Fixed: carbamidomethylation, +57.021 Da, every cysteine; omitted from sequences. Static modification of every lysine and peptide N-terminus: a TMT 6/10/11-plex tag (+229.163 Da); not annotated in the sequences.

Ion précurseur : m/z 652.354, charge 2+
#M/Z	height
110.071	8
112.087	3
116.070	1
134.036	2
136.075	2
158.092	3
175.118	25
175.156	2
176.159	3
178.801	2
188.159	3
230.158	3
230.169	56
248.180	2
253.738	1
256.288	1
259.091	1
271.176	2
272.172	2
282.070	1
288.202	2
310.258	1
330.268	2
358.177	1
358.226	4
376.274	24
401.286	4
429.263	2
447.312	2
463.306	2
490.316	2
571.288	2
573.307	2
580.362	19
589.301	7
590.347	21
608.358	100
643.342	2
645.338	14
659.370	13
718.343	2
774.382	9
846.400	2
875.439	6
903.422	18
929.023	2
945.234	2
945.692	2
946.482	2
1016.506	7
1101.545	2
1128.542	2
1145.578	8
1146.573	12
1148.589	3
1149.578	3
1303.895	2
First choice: QATDEELLR, probability 99%
Elemental formula: C52[13C]4H95N14[15N]O20 | Matched intensity: 40% | Cleavages seen: 7 of 8 | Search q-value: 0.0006 | Source protein: histone deacetylase (CHLRE_11g467785v5, A0A2K3D807) | Order not shown by the fragments: T3-D4
Explained peaks: whole tag at 230.169, y(1) at 175.118, b(6) at 903.422, b(4) at 645.338, y(5) at 659.370, b(5) at 774.382, b(7) at 1016.506, y(7) at 875.439, y(3) at 401.286, b(1) at 358.226, y(1)-NH3 at 158.092, immonium R-NH3 at 112.087, y(2)-NH3 at 271.176, p-H2O++ at 643.342, y(8) at 946.482, y(2) at 288.202, b(2) at 429.263

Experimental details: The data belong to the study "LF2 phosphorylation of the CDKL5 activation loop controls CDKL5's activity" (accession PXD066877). Sample source (organism): Chlamydomonas reinhardtii. The enzyme used for digestion was trypsin. Fragmentation was carried out by HCD.